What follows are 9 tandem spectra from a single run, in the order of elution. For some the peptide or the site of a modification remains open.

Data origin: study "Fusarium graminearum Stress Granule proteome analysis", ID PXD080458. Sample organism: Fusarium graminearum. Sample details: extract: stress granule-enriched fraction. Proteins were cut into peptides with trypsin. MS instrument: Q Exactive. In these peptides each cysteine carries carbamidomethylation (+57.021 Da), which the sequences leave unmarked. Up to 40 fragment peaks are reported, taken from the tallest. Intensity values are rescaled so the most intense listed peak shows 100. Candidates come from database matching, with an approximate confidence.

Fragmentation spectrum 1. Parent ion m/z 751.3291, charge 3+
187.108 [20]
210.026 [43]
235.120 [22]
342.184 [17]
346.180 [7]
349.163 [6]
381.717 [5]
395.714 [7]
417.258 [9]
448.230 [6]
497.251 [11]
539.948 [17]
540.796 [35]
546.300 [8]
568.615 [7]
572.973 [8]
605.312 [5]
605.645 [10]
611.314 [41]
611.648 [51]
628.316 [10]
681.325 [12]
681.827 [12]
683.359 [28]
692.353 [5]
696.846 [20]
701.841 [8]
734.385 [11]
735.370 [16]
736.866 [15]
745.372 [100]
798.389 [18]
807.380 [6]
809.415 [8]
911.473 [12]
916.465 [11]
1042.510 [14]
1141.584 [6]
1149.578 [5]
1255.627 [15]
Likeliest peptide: unassigned

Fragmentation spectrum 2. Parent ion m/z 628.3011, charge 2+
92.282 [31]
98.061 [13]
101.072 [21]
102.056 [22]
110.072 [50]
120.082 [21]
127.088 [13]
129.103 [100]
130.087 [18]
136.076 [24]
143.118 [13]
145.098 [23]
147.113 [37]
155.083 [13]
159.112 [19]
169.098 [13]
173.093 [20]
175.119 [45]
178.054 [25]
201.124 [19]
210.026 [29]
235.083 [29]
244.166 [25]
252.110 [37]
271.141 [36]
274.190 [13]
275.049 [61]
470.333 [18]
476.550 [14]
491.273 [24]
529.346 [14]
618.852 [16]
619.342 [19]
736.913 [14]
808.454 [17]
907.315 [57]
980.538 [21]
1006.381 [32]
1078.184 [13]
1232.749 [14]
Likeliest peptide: unknown

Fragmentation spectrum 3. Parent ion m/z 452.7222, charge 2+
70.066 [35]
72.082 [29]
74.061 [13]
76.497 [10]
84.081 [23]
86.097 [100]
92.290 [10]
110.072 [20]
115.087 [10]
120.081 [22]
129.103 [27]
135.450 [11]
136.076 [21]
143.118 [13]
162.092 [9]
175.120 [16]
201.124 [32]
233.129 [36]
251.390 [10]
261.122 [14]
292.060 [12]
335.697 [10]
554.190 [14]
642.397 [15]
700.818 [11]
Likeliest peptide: unidentified

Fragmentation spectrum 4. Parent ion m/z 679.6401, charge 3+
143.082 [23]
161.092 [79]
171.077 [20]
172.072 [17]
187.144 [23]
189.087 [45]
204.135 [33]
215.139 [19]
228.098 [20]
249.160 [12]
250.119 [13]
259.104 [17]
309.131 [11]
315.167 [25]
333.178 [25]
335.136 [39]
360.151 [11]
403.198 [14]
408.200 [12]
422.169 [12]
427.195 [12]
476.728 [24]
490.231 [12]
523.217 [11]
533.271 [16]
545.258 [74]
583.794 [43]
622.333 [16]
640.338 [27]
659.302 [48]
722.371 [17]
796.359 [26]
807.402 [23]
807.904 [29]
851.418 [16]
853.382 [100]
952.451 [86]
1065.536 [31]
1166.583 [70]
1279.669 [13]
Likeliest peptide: no confident match

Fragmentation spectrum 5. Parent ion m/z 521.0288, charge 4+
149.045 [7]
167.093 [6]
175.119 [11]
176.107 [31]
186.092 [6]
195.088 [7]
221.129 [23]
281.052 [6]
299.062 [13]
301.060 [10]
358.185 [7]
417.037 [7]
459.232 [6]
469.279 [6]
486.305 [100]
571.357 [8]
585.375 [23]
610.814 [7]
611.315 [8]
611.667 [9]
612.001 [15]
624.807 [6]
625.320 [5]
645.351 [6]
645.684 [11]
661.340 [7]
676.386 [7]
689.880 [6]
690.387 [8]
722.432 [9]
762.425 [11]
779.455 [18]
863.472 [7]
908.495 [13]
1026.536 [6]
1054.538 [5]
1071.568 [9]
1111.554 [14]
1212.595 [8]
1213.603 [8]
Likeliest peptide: unidentified

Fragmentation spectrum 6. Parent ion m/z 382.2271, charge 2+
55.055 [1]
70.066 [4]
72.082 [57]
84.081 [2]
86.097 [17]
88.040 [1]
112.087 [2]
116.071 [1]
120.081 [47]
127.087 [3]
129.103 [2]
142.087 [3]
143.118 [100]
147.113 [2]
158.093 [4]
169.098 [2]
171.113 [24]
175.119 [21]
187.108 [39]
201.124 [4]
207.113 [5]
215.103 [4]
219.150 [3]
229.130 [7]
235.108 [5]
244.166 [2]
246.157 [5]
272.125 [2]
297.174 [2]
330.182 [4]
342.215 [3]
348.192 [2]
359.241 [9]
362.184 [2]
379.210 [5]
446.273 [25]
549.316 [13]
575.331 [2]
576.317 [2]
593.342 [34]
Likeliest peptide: AVFSLAR [probable, 90%]
Monoisotopic mass: 762.4388 Da
Precursor error: +1.1 ppm
Peak identities:
- 72.082: Imm-V
- 86.097: Imm-L/I
- 112.087: Imm-R-NH3
- 120.081: Imm-F
- 143.118: a(2)
- 158.093: y(1)-NH3
- 171.113: b(2)
- 175.119: y(1)
- 201.124: internal SL
- 207.113: internal FS-CO
- 229.130: y(2)-NH3
- 235.108: internal FS
- 246.157: y(2)
- 297.174: y(5)^2+
- 330.182: internal FSL-H2O
- 342.215: y(3)-NH3
- 348.192: internal FSL
- 359.241: y(3)
- 446.273: y(4)
- 575.331: y(5)-H2O
- 576.317: y(5)-NH3
- 593.342: y(5)

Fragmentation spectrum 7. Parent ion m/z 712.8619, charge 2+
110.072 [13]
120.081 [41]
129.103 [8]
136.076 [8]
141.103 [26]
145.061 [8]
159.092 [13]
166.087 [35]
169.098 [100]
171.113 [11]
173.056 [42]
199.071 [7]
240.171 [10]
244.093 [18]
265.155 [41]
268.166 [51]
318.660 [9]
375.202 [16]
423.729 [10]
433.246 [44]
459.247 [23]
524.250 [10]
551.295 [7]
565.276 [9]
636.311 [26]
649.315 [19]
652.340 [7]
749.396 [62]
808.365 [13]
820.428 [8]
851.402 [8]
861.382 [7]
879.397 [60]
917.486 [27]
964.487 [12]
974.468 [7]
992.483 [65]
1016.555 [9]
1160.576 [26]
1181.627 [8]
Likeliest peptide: none found

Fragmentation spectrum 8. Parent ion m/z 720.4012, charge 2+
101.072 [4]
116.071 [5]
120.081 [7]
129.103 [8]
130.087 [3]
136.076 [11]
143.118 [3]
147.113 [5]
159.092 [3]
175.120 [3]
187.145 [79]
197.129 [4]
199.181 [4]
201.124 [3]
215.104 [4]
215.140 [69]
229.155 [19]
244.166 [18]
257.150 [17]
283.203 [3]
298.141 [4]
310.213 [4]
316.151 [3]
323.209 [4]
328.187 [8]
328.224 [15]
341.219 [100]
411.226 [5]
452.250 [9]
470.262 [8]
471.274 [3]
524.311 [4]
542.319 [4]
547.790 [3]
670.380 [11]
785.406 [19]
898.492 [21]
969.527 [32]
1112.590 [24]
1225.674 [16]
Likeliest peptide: TLIMEYTGKQKK [uncertain, 55%]
Peak identities:
- 101.072: Imm-Q
- 129.103: y(1)-H2O
- 130.087: y(1)-NH3
- 136.076: Imm-Y
- 147.113: y(1)
- 187.145: a(2)
- 197.129: b(2)-H2O
- 215.140: b(2)
- 310.213: b(3)-H2O
- 328.224: b(3)
- 547.790: y(9)-H2O^2+
- 1112.590: y(9)
- 1225.674: y(10)

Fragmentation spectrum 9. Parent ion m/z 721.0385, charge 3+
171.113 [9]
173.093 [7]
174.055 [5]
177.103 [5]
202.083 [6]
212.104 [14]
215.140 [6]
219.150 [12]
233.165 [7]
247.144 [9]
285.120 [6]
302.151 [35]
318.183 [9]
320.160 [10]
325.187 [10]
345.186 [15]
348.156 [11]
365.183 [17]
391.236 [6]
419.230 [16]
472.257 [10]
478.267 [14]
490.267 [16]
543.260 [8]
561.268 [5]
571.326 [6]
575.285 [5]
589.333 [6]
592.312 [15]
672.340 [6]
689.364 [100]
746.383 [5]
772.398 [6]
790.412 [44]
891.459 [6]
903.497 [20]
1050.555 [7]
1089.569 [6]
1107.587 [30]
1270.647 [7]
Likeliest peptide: not identified